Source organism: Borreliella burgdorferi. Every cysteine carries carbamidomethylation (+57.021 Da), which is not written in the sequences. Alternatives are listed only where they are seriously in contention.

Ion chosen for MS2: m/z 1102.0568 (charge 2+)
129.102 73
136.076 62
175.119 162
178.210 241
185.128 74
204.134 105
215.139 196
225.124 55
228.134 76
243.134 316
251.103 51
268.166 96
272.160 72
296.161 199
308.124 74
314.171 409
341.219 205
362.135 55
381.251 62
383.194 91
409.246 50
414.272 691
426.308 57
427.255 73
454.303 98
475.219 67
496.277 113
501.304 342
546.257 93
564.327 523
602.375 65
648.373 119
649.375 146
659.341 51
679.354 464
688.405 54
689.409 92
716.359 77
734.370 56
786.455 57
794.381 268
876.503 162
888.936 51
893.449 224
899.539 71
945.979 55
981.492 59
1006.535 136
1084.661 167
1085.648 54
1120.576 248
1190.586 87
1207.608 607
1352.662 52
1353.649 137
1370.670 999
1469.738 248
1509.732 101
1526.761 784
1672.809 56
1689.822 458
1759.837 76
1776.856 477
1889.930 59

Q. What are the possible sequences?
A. ELALSYGVYSNLVDN[Deamidated]NFKR
Conf.: very high, 98%

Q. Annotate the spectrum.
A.
1370.670  y11
1526.761  y13
1207.608  y10
564.327  y4
1776.856  y15
679.354  y5
1689.822  y14
314.171  b3
243.134  b2
794.381  y6
1120.576  y9
1469.738  y12
893.449  y7
296.161  b3-H2O
215.139  a2
175.119  y1
1353.649  y11-NH3
1006.535  y8
496.277  b5-H2O
1509.732  y13-NH3
1190.586  y10-NH3
716.359  b7-H2O
1759.837  y15-NH3
228.134  int. NL
185.128  int. LA
308.124  int. SYG
427.255  b4
272.160  int. ALS
136.076  Y immonium
1889.930  y16
734.370  b7
1672.809  y14-NH3
225.124  b2-H2O
1352.662  y11-H2O
888.936  y15²⁺
659.341  b6-H2O
251.103  int. SY
409.246  b4-H2O

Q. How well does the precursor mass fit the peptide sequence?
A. With a calculated m/z of 1102.0551, the error comes to +1.5 ppm.